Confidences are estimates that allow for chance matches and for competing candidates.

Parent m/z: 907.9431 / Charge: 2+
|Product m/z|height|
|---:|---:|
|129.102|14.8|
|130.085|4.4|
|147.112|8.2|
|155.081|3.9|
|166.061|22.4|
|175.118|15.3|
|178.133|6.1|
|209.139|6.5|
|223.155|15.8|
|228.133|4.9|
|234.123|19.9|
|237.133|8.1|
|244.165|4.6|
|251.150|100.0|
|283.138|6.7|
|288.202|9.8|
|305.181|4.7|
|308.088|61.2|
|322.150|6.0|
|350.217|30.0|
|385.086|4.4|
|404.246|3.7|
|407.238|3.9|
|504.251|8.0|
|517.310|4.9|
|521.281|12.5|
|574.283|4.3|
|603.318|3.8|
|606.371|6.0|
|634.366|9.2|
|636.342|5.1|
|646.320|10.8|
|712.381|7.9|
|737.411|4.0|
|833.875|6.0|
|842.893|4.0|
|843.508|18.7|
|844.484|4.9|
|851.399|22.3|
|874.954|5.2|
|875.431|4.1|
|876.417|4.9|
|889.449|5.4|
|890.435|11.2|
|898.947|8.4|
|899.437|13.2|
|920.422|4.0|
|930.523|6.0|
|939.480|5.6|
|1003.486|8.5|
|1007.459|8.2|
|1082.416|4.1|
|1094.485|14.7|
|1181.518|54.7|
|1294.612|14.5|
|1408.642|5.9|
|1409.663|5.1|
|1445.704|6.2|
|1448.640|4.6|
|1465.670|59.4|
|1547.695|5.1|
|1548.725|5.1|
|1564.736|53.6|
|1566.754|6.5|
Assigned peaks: 175.118: y1, 288.202: y2, 920.422: y7, 1007.459: y8, 1094.485: y9, 1181.518: y10, 1294.612: y11, 1408.642: y12, 1465.670: y13, 1564.736: y14, 851.399: y15^2, 251.150: b2, 350.217: b3, 407.238: b4, 521.281: b5, 634.366: b6, 1448.640: y13-NH3, 1547.695: y14-NH3, 842.893: y15-NH3^2, 504.251: b5-NH3, 223.155: a2, 606.371: a6, 209.139: int HV-CO, 228.133: int NI, 237.133: int HV
Possible identities:
* LHVGNISSSC(cam)TNQELR (0.99)
Error: -1.3 ppm | Share of listed intensity explained: 59% | Bond coverage: 11 of 15 | Protein's organism: Danio rerio | Residues whose order the peaks leave open: C10-E14

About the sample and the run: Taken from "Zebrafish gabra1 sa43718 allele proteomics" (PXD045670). The sample was prepared from Danio rerio. Proteomics of whole brain homogenates from zebrafish larvae carrying the gabra1 sa43718 nonsense allele compared with wildtype siblings. Pools of nine brains per genotype with two biological replicates were analysed to find proteins with abnormal expression after loss of gabra1 function. Sample details: material: whole brain homogenate. Enzyme: trypsin. Instrument | Q Exactive.